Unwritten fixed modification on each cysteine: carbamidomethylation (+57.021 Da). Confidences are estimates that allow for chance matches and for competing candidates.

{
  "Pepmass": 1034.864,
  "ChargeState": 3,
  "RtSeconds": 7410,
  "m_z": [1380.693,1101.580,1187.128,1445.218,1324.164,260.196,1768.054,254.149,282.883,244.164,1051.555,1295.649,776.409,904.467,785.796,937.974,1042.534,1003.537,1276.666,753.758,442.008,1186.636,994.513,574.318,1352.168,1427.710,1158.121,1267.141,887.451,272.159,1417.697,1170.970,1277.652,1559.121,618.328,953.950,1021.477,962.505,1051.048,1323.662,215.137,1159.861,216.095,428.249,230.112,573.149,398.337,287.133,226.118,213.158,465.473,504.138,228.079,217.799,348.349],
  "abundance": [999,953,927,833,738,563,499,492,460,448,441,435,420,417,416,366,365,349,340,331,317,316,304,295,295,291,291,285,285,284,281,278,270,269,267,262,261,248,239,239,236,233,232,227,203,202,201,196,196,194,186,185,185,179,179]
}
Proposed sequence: LTGAGGGGCGITLLRPETDSSVVQTTAQDLK
Estimated probability: 0.99
Runners-up: none found
Modifications: only the fixed ones
Chemical formula: C129H220N38O48S
Monoisotopic mass: 3101.5663 Da
Intensity explained: 53%
Cleavages seen: 17 of 30
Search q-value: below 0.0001
From protein: Mevalonate kinase (MVK, A0A671Y503)
Location: 331-361
Taxon: Sparus aurata
Observed mass: 3101.570 Da
Order not fixed by the main ion series: L1-T2, G7-C9, R15-D19, S20-V22, A27-D29, L30-K31
Peak labels:
- b2, 215.137
- internal QT, 230.112
- a3, 244.164
- b3-18, 254.149
- y2, 260.196
- b3, 272.159
- internal TGAG, 287.133
- internal VVQT, 428.249
- y5, 574.318
- y7, 776.409
- y8-17, 887.451
- y8, 904.467
- y17^2+, 937.974
- y18^2+, 994.513
- y9, 1003.537
- y19-17^2+, 1042.534
- y19^2+, 1051.048
- y19^2+ isotope, 1051.555
- y20^2+, 1101.580
- y21^2+, 1158.121
- y22^2+, 1186.636
- y12, 1276.666
- y25^2+, 1323.662
- y25^2+ isotope, 1324.164
- y26^2+, 1352.168
- y27^2+, 1380.693

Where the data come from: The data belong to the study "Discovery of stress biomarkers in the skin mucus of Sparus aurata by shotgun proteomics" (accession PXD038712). The sample originates from Sparus aurata. Sample details: material: skin mucus; treatment: hypoxia. Digestion protease: trypsin. Source instrument: Q Exactive.